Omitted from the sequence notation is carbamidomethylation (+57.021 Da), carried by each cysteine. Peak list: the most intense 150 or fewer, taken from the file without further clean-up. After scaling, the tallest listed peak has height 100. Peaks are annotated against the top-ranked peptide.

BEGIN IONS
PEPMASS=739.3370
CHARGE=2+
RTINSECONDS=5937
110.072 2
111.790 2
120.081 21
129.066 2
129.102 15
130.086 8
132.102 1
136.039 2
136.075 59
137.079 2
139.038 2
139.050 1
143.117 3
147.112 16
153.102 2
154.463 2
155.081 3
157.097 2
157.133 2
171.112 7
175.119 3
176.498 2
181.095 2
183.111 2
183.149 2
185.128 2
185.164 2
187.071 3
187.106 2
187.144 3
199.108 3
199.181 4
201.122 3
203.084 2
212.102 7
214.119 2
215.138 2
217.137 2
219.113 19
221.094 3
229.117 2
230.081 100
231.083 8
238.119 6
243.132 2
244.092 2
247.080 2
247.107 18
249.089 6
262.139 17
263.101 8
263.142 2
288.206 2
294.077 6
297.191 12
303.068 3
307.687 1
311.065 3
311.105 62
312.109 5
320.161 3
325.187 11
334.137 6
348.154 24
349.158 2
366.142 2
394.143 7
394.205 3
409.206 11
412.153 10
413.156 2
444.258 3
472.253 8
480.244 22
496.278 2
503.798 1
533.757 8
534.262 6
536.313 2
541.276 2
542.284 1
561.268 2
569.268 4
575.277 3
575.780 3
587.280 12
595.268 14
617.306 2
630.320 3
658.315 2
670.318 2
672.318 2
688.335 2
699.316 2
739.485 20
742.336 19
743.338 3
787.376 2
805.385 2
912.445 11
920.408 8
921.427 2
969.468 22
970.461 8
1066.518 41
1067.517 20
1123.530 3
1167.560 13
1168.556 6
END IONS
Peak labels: 120.08 is immonium F | 129.10 is y1-H2O | 130.09 is y1-NH3 | 136.08 is immonium Y | 137.08 is immonium Y isotope | 143.12 is internal-GI-CO | 147.11 is y1 | 155.08 is internal-PG | 171.11 is internal-GI | 181.10 is internal-TP-H2O | 187.07 is internal-DA | 199.11 is internal-TP | 212.10 is internal-PGG | 219.11 is internal-AF | 221.09 is internal-M[+15.9949]T-CO | 231.08 is internal-M[+15.9949]T-H2O | 247.11 is b2-CH4SO | 249.09 is internal-M[+15.9949]T | 262.14 is y2 | 263.10 is internal-FD | 263.14 is y2 isotope | 311.11 is b2 | 312.11 is b2 isotope | 325.19 is internal-PGGI | 334.14 is internal-FDA | 348.15 is b3-CH4SO | 349.16 is b3-CH4SO isotope | 394.14 is b3-H2O | 409.21 is y3 | 412.15 is b3 | 413.16 is b3 isotope | 472.25 is internal-PGGIF | 480.24 is y4 | 533.76 is y10++ | 534.26 is y10++ isotope | 575.28 is y11-H2O++ | 575.78 is y11-H2O++ isotope | 587.28 is internal-PGGIFD | 595.27 is y5 | 742.34 is y6 | 743.34 is y6 isotope | 912.45 is y8 | 969.47 is y9 | 970.46 is y9 isotope | 1066.52 is y10 | 1067.52 is y10 isotope | 1167.56 is y11 | 1168.56 is y11 isotope
Ranking:
- YM[+15.9949]TPGGIFDAFDK (99%)
Mods: oxidation on M2; Chemical formula: C68H96N14O21S; Theoretical neutral mass: 1476.6595 Da; Explained intensity: 69%; Measured neutral mass: 1476.659 Da

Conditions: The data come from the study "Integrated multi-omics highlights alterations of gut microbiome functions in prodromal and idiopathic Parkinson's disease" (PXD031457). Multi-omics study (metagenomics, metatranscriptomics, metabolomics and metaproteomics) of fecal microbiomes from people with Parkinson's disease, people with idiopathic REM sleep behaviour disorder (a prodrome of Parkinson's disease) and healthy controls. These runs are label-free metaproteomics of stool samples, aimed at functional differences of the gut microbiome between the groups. Experimental condition: organism: human gut metagenome; material: feces. The digest was prepared with trypsin. Which instrument? Q Exactive HF.